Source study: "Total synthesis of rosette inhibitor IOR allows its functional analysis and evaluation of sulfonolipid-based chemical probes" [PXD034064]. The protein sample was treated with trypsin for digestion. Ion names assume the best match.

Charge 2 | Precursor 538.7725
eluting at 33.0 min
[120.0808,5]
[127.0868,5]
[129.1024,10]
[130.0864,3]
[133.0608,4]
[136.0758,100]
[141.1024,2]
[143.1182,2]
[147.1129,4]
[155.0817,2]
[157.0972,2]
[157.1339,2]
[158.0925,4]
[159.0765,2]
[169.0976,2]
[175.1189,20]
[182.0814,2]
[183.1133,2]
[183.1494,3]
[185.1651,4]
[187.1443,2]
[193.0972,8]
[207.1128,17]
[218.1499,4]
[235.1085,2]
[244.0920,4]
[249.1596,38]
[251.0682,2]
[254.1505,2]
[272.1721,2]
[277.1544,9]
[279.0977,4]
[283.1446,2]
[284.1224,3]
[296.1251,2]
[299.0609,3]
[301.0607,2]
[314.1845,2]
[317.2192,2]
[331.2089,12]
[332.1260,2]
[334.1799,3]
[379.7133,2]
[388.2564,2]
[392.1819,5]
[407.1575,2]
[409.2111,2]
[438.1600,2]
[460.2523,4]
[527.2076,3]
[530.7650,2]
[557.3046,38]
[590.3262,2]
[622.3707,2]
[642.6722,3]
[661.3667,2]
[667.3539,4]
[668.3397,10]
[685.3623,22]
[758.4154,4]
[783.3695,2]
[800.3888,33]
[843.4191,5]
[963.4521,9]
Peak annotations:
175.1189: y1
331.2089: y3
460.2523: y4
557.3046: y5
685.3623: y6
800.3888: y7
963.4521: y8
277.1544: b2
392.1819: b3
158.0925: y1-NH3
314.1845: y3-NH3
667.3539: y6-H2O
668.3397: y6-NH3
334.1799: y6-H2O^2
783.3695: y7-NH3
249.1596: a2
129.1024: int. GV-CO
157.0972: int. GV
244.0920: int. DQ
279.0977: int. YD
284.1224: int. PEG
407.1575: int. YDQ
136.0758: imm. Y
Sequences that fit:
1) LYDQPEGVR | firm, 99%
Mods: none
Error: +0.6 ppm
Explained intensity: 73%
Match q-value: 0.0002
Protein match: Bifunctional lysine-specific demethylase and histidyl-hydroxylase (PTSG_10023, F2UPA2)
Location: 377-385
Species: Salpingoeca rosetta